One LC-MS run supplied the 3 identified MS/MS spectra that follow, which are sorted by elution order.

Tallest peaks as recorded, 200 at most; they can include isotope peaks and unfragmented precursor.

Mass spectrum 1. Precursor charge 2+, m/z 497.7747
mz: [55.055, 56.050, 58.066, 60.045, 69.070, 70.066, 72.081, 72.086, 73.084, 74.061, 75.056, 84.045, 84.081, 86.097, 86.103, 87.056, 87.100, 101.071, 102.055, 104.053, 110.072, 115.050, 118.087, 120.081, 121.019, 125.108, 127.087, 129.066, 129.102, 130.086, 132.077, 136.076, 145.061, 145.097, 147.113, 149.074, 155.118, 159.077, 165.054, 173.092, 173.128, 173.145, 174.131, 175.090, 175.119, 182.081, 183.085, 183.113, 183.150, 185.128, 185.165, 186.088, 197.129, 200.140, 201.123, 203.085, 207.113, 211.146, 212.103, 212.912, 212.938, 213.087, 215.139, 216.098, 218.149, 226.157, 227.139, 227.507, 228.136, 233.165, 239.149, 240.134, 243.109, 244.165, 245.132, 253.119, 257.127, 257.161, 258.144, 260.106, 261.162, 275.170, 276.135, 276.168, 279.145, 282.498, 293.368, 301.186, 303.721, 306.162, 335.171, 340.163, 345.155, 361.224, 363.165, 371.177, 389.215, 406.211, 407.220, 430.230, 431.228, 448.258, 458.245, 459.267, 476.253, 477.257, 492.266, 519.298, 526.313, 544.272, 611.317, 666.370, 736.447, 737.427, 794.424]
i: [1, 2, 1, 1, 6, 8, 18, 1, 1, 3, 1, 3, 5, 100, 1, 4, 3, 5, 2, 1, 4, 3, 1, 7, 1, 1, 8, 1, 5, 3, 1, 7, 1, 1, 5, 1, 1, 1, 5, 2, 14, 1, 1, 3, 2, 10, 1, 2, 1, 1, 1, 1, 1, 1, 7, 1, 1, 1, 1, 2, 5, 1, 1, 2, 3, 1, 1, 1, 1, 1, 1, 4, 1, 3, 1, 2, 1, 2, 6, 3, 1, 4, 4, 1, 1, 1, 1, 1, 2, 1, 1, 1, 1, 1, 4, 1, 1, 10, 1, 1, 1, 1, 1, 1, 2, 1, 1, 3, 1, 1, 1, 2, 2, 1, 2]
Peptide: ISGAFIMQK
Estimated probability: 0.99
Not ruled out: n/a
Mass error: +3.1 ppm
Protein: Phosphate acetyltransferase (FTRO_0012470, A0A3F3H7Z1)
Interpreted peaks: 147.11 is y_1, 275.17 is y_2, 406.21 is y_3, 519.30 is y_4, 666.37 is y_5, 794.42 is y_7, 201.12 is b_2, 258.14 is b_3, 476.25 is b_5, 129.10 is y_1-H2O, 130.09 is y_1-NH3, 257.16 is y_2-H2O, 183.11 is b_2-H2O, 240.13 is b_3-H2O, 458.25 is b_5-H2O, 173.13 is a_2, 448.26 is a_5, 129.07 is int GA, 145.06 is int SG, 216.10 is int SGA, 233.17 is int FI-CO, 245.13 is int IM, 260.11 is int MQ, 261.16 is int FI, 276.14 is int GAF, 363.17 is int SGAF, 60.05 is imm S, 84.05 is imm Q-NH3, 84.08 is imm K-NH3, 86.10 is imm L/I, 101.07 is imm Q, 104.05 is imm M, 120.08 is imm F, 87.10 is imm L/I iso1, 174.13 is a_2 iso1, 477.26 is b_5 iso1

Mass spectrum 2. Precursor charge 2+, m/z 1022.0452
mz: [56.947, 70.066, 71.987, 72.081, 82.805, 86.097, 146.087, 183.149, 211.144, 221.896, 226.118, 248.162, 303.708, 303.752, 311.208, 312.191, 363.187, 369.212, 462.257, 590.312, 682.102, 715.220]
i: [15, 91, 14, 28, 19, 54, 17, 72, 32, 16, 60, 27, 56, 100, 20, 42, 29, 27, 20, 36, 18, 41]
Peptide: GAPITGLEATAMLGGIQVDTK
Estimated probability: 0.90
Not ruled out: n/a
Mass error: +2.0 ppm
Protein: Cyclic-di-AMP phosphodiesterase (FTRO_0080370, A0A3F3H2Z5)
Interpreted peaks: 248.16 is y_2, 363.19 is y_3, 462.26 is y_4, 590.31 is y_5, 226.12 is b_3, 183.15 is int PI-CO, 211.14 is int PI, 312.19 is int PIT, 369.21 is int PITG, 70.07 is imm P, 72.08 is imm V, 86.10 is imm L/I

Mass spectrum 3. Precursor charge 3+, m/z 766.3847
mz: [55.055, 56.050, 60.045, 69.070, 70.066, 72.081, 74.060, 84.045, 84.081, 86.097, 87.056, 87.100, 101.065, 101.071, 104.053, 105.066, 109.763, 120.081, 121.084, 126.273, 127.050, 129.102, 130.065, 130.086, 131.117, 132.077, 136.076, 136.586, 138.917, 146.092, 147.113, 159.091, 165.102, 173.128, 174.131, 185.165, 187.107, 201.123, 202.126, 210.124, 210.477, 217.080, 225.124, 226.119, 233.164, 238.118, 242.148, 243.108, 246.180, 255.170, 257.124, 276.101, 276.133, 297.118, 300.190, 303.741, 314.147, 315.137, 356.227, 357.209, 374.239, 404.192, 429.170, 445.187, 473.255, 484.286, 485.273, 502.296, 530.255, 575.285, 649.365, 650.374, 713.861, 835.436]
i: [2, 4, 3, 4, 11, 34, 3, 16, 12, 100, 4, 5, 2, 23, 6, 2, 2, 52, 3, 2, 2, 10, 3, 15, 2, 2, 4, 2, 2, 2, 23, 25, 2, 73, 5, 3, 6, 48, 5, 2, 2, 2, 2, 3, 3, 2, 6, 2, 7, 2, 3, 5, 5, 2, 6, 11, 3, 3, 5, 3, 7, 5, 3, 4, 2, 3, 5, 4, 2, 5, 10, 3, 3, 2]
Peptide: SIVSGMANQADFIQWFQQVK
Estimated probability: 0.90
Not ruled out: n/a
Mass error: +0.5 ppm
Interpreted peaks: 147.11 is y_1, 74.06 is y_1^2, 246.18 is y_2, 374.24 is y_3, 502.30 is y_4, 649.37 is y_5, 201.12 is b_2, 300.19 is b_3, 575.29 is b_6, 129.10 is y_1-H2O, 130.09 is y_1-NH3, 356.23 is y_3-H2O, 357.21 is y_3-NH3, 484.29 is y_4-H2O, 485.27 is y_4-NH3, 60.05 is a_1, 173.13 is a_2, 187.11 is int VS, 242.15 is int IQ, 243.11 is int NQ, 257.12 is int QQ, 276.10 is int SGM, 276.13 is int FQ, 314.15 is int ANQ, 404.19 is int FQQ, 429.17 is int NQAD, 445.19 is int MANQ, 72.08 is imm V, 84.05 is imm Q-NH3, 84.08 is imm K-NH3, 86.10 is imm L/I, 87.06 is imm N, 101.07 is imm Q, 104.05 is imm M, 120.08 is imm F, 159.09 is imm W, 87.10 is imm L/I iso1, 121.08 is imm F iso1, 174.13 is a_2 iso1, 202.13 is b_2 iso1, 650.37 is y_5 iso1

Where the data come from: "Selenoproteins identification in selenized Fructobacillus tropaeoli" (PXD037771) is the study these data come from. Species sampled: Fructobacillus tropaeoli. Sample conditions: strain: CRL 2034; material: cell-free extract; medium: MRSf; time: 24 h growth; extract: size-exclusion chromatography selenium peak fraction, trypsin digest. The protease used was trypsin. Tandem mass spectra were obtained on Q Exactive HF by means of HCD fragmentation.